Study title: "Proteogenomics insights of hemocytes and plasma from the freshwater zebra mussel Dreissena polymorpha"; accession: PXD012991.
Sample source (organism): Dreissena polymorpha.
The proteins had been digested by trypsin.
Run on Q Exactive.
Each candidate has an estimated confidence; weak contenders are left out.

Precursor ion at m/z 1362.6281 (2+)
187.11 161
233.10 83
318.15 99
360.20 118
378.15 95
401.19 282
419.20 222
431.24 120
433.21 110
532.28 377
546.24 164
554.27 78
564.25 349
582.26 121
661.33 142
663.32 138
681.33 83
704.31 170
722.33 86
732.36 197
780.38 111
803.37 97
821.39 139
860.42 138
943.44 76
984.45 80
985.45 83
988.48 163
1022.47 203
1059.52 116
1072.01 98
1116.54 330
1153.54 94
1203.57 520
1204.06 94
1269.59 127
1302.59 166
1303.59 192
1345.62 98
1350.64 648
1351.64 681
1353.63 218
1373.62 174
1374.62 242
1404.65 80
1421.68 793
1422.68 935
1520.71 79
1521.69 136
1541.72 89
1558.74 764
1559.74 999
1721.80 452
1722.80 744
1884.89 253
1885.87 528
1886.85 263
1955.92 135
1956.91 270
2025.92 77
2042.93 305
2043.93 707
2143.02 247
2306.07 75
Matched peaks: -
Peptide call: unassigned